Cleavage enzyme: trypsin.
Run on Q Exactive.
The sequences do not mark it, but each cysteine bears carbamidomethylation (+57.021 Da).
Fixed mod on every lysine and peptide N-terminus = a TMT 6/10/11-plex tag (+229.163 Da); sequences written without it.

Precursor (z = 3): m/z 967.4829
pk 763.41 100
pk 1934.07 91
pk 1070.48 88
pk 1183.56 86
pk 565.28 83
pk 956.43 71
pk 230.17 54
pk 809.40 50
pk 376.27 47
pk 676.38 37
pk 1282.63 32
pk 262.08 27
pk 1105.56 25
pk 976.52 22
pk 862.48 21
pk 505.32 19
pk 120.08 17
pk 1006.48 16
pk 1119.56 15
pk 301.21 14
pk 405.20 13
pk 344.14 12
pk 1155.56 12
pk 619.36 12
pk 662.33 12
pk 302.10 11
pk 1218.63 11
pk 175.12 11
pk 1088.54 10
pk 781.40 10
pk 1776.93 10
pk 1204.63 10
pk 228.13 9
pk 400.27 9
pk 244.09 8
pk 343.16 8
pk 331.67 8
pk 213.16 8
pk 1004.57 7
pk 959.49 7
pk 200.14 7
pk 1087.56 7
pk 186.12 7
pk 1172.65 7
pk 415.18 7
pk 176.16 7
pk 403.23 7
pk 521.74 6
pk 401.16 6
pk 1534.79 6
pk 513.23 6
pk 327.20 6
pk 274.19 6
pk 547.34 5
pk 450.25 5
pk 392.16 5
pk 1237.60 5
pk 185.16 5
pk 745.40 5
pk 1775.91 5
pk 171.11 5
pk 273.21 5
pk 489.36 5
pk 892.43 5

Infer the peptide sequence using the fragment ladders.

The uncharged mass of the precursor at m/z 967.4829 (3+) is 2899.427 Da.

y ions: C-terminus first, starting mass water plus a proton (19.018):
y1 376.27: +357.25 = K(+229.16)
y2 505.32: +129.05 = E
y3 619.36: +114.04 = N
y4 676.38: +57.02 = G
y5 763.41: +87.03 = S
y6 862.48: +99.07 = V
y7 976.52: +114.04 = N
y8 1105.56: +129.04 = E
y9 1204.63: +99.07 = V
Beyond the last y ion, up to the whole peptide (MH+): 1695.80 = an unresolved gap

Stepping through the b ions from the N-terminus, beginning from a proton (1.007):
b2 450.25: +449.24 = a gap that may be G + Y, after taking off the terminal +229.16 (this step gives no order)
b3 565.28: +115.03 = D
b4 662.33: +97.05 = P
b5 809.40: +147.07 = F
b6 956.43: +147.03 = M(+15.99)
b7 1070.48: +114.05 = N
b8 1183.56: +113.08 = L/I
b9 1282.63: +99.07 = V

Between the cleavages of b 1282.63 and y 1204.63, by the precursor mass: 414.18 = an unresolved gap

Partial sequence: (449.24 Da)DPFM[Oxidation]NLV(414.18 Da)VENVSGNEK. L is written for L/I.

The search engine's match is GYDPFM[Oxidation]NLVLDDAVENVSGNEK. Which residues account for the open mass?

The gap of 449.24 is [TMT6plex]-GY, calculated 449.248.
The gap of 414.18 is LDDA, calculated 414.175.
Calculated mass 2899.432 Da; observed 2899.427 Da.

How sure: very strong, 99%
Peak assignments: immonium F = 120.08; internal AV = 171.11; internal LV-CO = 185.16; internal NL-CO = 200.14; internal LV = 213.16; internal NL = 228.13; intact tag = 230.17; internal EN = 244.09; internal M[Oxidation]N = 262.08; internal DDA = 302.10; internal NLV = 327.20; internal VEN = 343.16; internal LDD = 344.14; y(1) = 376.27; internal PFM[Oxidation] = 392.16; internal DDAV = 401.16; internal LDDA = 415.18; b(2) = 450.25; y(2) = 505.32; b(3) = 565.28; y(3) = 619.36; b(4) = 662.33; y(4) = 676.38; y(5)-H2O = 745.40; y(5) = 763.41; a(5) = 781.40; b(5) = 809.40; y(6) = 862.48; b(6)-CH4SO = 892.43; b(6) = 956.43; y(7)-NH3 = 959.49; y(7) = 976.52; b(7)-CH4SO = 1006.48; b(7) = 1070.48; y(8)-H2O = 1087.56; y(8)-NH3 = 1088.54; y(8) = 1105.56; b(8)-CH4SO = 1119.56; a(8) = 1155.56; b(8) = 1183.56; y(9) = 1204.63; b(9)-CH4SO = 1218.63; b(9) = 1282.63